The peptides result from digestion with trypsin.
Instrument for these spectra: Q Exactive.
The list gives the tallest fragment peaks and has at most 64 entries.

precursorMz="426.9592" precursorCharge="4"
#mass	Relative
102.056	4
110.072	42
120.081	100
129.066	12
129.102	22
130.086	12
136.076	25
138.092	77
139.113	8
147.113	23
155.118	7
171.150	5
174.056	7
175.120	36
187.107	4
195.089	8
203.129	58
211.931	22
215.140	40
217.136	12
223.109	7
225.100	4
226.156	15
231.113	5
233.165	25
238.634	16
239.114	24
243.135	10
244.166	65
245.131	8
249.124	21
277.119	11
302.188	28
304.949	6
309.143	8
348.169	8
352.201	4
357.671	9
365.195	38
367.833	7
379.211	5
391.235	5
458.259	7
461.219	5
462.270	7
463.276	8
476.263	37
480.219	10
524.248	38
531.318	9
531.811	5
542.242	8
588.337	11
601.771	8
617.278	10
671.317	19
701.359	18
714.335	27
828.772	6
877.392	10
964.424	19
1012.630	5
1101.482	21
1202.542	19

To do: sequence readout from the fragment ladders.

Given a precursor m/z of 426.9592 and a charge of 4+, the neutral mass equals 1703.808 Da.

y ladder, read from the C-terminal end, beginning with water plus a proton (19.018):
y1 175.120: +156.102 = R
y2 365.195: +190.075 = W(+3.99)
y3 480.219: +115.024 = D
y4 617.278: +137.059 = H
y5 714.335: +97.057 = P
y6 877.392: +163.057 = Y
y7 964.424: +87.032 = S
y8 1101.482: +137.058 = H
y9 1202.542: +101.060 = T
Difference between MH+ and the last y ion: 502.27 = a gap that this step does not resolve

Together the steps give {502.27}THSYPHDW[Trp->Kynurenin]R, with each open stretch written as its mass.

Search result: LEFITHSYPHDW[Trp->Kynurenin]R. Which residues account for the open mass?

- LEFI: calculated 502.279, observed 502.27
Peptide mass: 1703.806 Da (calculated).

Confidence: highly likely
Ion assignments: 102.056 is imm. E, 110.072 is imm. H, 120.081 is imm. F, 136.076 is imm. Y, 175.120 is y1, 215.140 is a2, 243.135 is b2, 309.143 is y4 2+, 348.169 is y2-NH3, 357.671 is y5 2+, 365.195 is y2, 367.833 is y8 3+, 480.219 is y3, 542.242 is y8-H2O 2+, 601.771 is y9 2+, 617.278 is y4, 714.335 is y5, 877.392 is y6, 964.424 is y7, 1101.482 is y8, 1202.542 is y9